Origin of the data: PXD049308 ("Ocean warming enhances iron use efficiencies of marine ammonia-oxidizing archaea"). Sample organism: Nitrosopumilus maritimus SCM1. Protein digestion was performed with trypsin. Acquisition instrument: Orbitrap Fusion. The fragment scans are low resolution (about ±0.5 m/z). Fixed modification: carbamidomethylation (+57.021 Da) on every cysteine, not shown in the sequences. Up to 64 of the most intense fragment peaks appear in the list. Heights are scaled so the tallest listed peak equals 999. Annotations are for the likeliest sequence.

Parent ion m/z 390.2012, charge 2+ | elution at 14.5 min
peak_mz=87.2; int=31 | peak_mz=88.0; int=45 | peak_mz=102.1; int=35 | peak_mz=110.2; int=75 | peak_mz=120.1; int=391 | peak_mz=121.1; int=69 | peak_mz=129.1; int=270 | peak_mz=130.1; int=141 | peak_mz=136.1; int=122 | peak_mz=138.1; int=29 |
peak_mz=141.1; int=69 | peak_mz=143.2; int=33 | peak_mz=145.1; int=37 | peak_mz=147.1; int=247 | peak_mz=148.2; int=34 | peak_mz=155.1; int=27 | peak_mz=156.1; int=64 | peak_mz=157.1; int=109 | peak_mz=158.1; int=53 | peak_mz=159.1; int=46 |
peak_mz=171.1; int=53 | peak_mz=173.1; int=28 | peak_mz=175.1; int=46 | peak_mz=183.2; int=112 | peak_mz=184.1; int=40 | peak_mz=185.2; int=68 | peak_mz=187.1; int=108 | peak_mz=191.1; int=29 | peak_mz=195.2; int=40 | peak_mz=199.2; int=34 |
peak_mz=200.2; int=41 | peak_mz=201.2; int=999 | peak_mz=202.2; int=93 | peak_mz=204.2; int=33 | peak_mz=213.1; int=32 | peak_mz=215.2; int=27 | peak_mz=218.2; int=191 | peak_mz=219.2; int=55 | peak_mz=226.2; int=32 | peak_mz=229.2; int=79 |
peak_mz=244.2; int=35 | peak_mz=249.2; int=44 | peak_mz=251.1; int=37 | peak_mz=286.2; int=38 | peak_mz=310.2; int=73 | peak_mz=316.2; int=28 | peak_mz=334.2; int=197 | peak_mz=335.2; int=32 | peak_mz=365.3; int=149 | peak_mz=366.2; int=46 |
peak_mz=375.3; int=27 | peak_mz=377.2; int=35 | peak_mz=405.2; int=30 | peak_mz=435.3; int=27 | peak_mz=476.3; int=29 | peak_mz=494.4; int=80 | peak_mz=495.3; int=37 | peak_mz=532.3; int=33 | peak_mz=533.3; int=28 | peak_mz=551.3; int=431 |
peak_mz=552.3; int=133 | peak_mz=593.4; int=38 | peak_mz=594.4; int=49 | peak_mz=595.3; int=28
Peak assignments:
y1+: 147.1
y2+: 218.2
y3+: 365.3
y4+: 494.4
y5+: 551.3
b2+: 229.2
b3+: 286.2
y1-H2O+: 129.1
y2-H2O+: 200.2
y4-H2O+: 476.3
a1+: 88.0
a2+: 201.2
imm. F: 120.1
y3+ iso1: 366.2
y5+ iso1: 552.3
Top candidate: DLGEFAK
P(correct): 0.99
PTMs: none
Elemental formula: C35H54N8O12
Precursor error: +2.2 ppm
Explained intensity: 55%
Bond coverage: 5 of 6
From protein: Thiamine-monophosphate kinase (thiL, A9A3T2)
Taxon: Nitrosopumilus maritimus
Measured neutral mass: 778.388 Da